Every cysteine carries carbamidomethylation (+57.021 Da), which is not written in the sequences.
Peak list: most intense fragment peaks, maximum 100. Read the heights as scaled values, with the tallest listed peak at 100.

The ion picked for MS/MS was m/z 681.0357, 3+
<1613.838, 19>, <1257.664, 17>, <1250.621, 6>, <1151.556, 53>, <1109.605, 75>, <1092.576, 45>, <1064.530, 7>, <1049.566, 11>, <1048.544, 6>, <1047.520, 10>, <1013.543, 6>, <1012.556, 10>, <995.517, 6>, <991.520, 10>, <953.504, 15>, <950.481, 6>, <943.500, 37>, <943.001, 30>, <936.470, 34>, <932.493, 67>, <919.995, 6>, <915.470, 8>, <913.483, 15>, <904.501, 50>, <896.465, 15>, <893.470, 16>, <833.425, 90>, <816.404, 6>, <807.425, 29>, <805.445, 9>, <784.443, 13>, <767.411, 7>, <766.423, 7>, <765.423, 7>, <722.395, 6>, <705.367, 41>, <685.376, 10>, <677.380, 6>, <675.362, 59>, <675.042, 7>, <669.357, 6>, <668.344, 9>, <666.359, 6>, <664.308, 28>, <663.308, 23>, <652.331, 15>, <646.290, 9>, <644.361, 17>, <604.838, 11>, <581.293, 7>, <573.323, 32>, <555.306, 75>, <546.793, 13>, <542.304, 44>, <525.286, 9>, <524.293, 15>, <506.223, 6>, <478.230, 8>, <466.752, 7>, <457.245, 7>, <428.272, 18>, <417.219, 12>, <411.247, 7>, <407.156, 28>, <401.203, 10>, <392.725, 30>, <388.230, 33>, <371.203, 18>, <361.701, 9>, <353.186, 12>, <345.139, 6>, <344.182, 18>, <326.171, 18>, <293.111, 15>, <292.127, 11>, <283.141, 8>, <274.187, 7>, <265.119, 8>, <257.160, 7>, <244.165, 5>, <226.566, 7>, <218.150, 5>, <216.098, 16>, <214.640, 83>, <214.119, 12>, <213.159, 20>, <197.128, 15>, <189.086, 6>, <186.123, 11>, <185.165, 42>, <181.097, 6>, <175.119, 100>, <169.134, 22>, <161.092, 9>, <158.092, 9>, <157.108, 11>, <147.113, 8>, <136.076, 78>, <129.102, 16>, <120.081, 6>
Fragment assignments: 175.119 is y1 | 428.272 is y3 | 214.640 is y3(2+) | 685.376 is y5 | 784.443 is y6 | 392.725 is y6(2+) | 913.483 is y7 | 457.245 is y7(2+) | 1012.556 is y8 | 1109.605 is y9 | 555.306 is y9(2+) | 604.838 is y10(2+) | 893.470 is y16(2+) | 943.001 is y17(2+) | 542.304 is b6 | 705.367 is b7 | 353.186 is b7(2+) | 833.425 is b8 | 417.219 is b8(2+) | 932.493 is b9 | 466.752 is b9(2+) | 1257.664 is b12 | 1613.838 is b15 | 807.425 is b15(2+) | 157.108 is y1-H2O | 158.092 is y1-NH3 | 411.247 is y3-NH3 | 668.344 is y5-NH3 | 766.423 is y6-H2O | 767.411 is y6-NH3 | 896.465 is y7-NH3 | 995.517 is y8-NH3 | 1092.576 is y9-NH3 | 546.793 is y9-NH3(2+) | 120.081 is b2-NH3(2+) | 524.293 is b6-H2O | 344.182 is b7-H2O(2+) | 816.404 is b8-NH3 | 915.470 is b9-NH3 | 904.501 is a9 | 675.362 is precursor-NH3(3+) | 169.134 is VP-CO internal | 197.128 is VP internal | 214.119 is VGG internal | 265.119 is TY internal | 292.127 is YQ internal | 326.171 is PVE internal | 136.076 is immonium Y | 943.500 is y17(2+) M+1
Possible sequences:
- RVGGATYQVPVEVQEPRR: 0.99
Elemental formula: C88H145N29O27
Mass error: -0.6 ppm
Share of listed intensity explained: 67%
Cleavages seen: 12 of 17
Species: Fervidobacterium pennivorans
Precursor neutral mass: 2040.085 Da

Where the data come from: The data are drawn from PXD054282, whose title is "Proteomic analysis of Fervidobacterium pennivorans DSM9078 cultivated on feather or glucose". Sampled organism(s): Fervidobacterium pennivorans DSM 9078. The sample: strain: DSM 9078; genome: CP003260. Proteins were subjected to digestion with trypsin. Run on Orbitrap Exploris 480.